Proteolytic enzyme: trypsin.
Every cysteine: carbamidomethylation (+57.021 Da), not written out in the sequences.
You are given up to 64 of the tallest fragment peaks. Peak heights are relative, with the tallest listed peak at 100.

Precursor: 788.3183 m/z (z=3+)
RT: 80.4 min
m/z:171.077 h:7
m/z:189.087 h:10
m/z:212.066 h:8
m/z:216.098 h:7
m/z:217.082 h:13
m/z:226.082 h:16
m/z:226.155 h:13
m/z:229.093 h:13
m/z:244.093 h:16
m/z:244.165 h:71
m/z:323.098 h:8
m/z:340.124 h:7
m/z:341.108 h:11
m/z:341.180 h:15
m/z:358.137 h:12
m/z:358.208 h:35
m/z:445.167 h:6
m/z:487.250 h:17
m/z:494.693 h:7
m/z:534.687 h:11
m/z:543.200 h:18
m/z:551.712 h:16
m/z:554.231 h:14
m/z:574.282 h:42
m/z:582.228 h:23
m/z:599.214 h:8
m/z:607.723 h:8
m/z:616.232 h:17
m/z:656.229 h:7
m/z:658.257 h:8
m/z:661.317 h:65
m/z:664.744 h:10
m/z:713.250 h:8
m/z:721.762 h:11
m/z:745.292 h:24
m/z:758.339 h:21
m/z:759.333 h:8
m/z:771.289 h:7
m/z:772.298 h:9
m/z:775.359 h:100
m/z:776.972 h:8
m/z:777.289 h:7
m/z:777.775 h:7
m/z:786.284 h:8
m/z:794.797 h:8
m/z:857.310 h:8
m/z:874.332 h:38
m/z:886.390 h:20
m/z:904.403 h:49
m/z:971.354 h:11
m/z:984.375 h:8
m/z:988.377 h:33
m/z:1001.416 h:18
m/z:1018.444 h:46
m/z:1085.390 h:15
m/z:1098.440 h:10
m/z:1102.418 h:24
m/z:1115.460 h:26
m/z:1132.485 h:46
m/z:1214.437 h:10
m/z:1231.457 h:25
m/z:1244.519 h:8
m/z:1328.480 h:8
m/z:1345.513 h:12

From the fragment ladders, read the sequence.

Since the precursor at m/z 788.3183 has charge 3+, its neutral mass is 2361.933 Da.

y ladder, read from the C-terminal end, beginning with water plus a proton (19.018):
y2 244.165: +225.147 = a gap that could be K + P
y3 358.208: +114.043 = N
y4 487.250: +129.042 = E
y5 574.282: +87.032 = S
y6 661.317: +87.035 = S
y7 775.359: +114.042 = N
y8 904.403: +129.044 = E
y9 1018.444: +114.041 = N
y10 1132.485: +114.041 = N
Step from the final y ion to the whole peptide (MH+): 1230.46 = an unresolved gap

From a start of one proton (1.007), the b ions read from the N-terminal end:
b2 217.082: +216.075 = a gap that could be D + T, or E + S
b4 445.167: +228.085 = a gap that could be M + P, or N + N
b5 582.228: +137.061 = H
b6 745.292: +163.064 = Y
b7 874.332: +129.040 = E
b8 988.377: +114.045 = N
b9 1102.418: +114.041 = N
b10 1231.457: +129.039 = E
b11 1345.513: +114.056 = N

Sequence with mass gaps: [gap 216.075][gap 228.085]HYENNENNENSSEN[gap 225.147].

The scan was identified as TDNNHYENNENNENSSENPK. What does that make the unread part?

TD accounts for the 216.075 gap (calc. 216.075).
NN accounts for the 228.085 gap (calc. 228.086).
PK accounts for the 225.147 gap (calc. 225.148).
Calculated mass 2361.933 Da; observed 2361.933 Da.

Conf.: very high
What each peak is: y2 244.165; y3 358.208; y4 487.250; y5 574.282; y6 661.317; y7 775.359; y8 904.403; y9 1018.444; y10 1132.485; b2 217.082; b4 445.167; b5 582.228; b6 745.292; b7 874.332; b8 988.377; b8++ 494.693; b9 1102.418; b9++ 551.712; b10 1231.457; b10++ 616.232; b11 1345.513; b13++ 794.797; y2-H2O 226.155; y3-NH3 341.180; y7-NH3 758.339; y8-H2O 886.390; y9-NH3 1001.416; y10-NH3 1115.460; b7-NH3 857.310; b8-NH3 971.354; b9-NH3 1085.390; b9-NH3++ 543.200; b10-NH3 1214.437; b10-NH3++ 607.723; b11-NH3 1328.480; b11-NH3++ 664.744; b12-NH3++ 721.762; b13-NH3++ 786.284; a2 189.087; a5 554.231; int. EN-CO 216.098; int. EN-H2O 226.082; int. NN 229.093; int. EN 244.093; int. ENN-H2O 340.124; int. ENN 358.137